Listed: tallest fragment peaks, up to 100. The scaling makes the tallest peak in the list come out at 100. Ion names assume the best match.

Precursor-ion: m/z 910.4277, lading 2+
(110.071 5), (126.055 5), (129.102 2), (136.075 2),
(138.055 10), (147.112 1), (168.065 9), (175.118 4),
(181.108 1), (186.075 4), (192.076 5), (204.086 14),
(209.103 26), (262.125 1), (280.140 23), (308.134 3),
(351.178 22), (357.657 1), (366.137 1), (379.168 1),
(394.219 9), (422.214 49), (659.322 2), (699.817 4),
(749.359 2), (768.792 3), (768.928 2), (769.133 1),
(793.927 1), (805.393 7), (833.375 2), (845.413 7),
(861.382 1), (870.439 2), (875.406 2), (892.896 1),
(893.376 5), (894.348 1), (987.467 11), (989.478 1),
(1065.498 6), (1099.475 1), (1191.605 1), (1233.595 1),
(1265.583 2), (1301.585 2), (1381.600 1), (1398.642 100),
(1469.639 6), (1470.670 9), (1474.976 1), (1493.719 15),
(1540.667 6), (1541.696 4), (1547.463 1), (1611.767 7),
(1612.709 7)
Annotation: 175.12 -> y(1); 987.47 -> y(8); 1301.59 -> y(12); 1398.64 -> y(13); 699.82 -> y(13)^2; 1611.77 -> y(16); 209.10 -> b(2); 280.14 -> b(3); 351.18 -> b(4); 422.21 -> b(5); 1099.48 -> y(9)-17; 1381.60 -> y(13)-17; 262.13 -> b(3)-18; 181.11 -> a(2); 394.22 -> a(5); 110.07 -> immonium H
Best match: AHAAAPGGAEPQC[+57.0215]GELQR
Assignment confidence: 90%
Mods: carbamidomethylation on C13; Chemical formula: C74H118N26O26S; Calculated monoisotopic mass: 1818.8431 Da; Precursor error: -1.3 ppm; Share of listed intensity explained: 63%; Cleavages seen: 7 of 17; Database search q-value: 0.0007; Protein: Pre-mRNA-splicing factor SYF1 (RCJMB04_29p4, Q5ZI64); Location: 620-637; Taxon: Gallus gallus; Measured neutral mass: 1818.841 Da

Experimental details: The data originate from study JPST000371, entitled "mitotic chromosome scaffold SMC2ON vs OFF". Sampled organism(s): Gallus gallus. Sample details: material: mitotic chromosome scaffold; silac mix: SMC2 on versus SMC2 off. Proteins were subjected to digestion with trypsin. The instrument was LTQ Orbitrap Velos.